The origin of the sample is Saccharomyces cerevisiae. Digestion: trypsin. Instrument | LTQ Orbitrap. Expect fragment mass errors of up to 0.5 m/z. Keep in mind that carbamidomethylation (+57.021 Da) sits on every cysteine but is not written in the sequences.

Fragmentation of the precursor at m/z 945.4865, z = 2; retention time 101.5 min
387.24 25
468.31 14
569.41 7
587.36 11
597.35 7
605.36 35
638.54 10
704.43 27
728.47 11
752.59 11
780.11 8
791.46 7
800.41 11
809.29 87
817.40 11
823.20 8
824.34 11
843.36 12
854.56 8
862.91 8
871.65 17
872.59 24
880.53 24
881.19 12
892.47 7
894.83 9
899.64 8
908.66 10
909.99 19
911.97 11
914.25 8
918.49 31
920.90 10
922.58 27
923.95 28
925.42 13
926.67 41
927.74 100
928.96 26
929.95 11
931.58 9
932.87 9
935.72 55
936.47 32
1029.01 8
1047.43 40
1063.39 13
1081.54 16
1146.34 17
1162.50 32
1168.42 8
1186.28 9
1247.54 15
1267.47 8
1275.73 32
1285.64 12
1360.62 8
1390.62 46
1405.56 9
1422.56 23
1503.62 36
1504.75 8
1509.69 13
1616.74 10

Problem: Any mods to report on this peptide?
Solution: No, there is none to report.

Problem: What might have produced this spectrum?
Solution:
1) CLILDLDETLVHSSFK | secure, 99%

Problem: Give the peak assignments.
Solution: 468.31 is y4 | 605.36 is y5 | 704.43 is y6 | 817.40 is y7 | 918.49 is y8 | 1047.43 is y9 | 1162.50 is y10 | 1275.73 is y11 | 638.54 is y11^2 | 1390.62 is y12 | 1503.62 is y13 | 752.59 is y13^2 | 1616.74 is y14 | 809.29 is y14^2 | 387.24 is b3 | 728.47 is b6 | 843.36 is b7 | 1285.64 is b11 | 1422.56 is b12 | 1509.69 is b13 | 872.59 is b15^2 | 597.35 is b5-18 | 1168.42 is b10-18 | 1267.47 is b11-18 | 587.36 is a5 or y5-18 | 1504.75 is y13 isotope

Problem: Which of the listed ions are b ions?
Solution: b3, b6, b7, b11, b12, b13 and b15.

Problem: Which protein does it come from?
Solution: Phosphatase PSR1 (PSR1, Q07800), residues 259 to 274; it is shared, with other genes numbering 1.

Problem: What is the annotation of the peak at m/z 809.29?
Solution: That peak, m/z 809.29, is y14^2: the last 14 residues (ILDLDETLVHSSFK), charge 2+.